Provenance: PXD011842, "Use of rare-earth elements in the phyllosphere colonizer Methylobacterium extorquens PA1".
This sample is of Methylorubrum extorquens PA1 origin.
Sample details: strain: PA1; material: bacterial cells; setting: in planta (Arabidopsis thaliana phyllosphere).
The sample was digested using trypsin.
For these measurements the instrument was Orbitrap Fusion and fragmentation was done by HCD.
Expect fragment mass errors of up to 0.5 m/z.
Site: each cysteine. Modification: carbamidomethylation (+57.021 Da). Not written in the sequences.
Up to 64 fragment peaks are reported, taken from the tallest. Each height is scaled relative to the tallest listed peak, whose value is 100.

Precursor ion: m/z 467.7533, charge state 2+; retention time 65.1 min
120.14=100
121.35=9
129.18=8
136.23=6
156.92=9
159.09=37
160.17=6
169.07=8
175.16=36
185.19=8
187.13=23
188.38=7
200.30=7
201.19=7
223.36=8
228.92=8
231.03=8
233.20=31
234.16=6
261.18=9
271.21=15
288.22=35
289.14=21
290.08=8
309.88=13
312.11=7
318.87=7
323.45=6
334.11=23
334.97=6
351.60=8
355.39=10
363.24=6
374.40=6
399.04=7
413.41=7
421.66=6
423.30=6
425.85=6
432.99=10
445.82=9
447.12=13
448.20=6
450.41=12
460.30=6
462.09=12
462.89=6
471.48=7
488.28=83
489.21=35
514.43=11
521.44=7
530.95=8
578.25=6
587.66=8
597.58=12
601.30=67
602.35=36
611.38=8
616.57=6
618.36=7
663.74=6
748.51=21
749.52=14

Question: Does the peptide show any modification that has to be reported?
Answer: Negative.

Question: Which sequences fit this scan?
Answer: DAFLAELR
Estimated probability: 99%
Also possible: none

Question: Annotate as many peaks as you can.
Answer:
y1	175.16
y2	288.22
y4	488.28
y5	601.30
y6	748.51
b2	187.13
b3	334.11
b4	447.12
y2-NH3	271.21
b2-H2O	169.07
a2	159.09
immonium F	120.14
y4 isotope	489.21

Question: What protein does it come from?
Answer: 2-oxoglutarate-dependent ethylene/succinate-forming enzyme (KEC54_18345, A0AAX3WCY1), residues 21 to 28; it is shared, with other genes numbering 1.

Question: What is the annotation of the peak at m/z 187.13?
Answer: Identity of m/z 187.13: b2 - the first 2 residues (DA), charge 1+.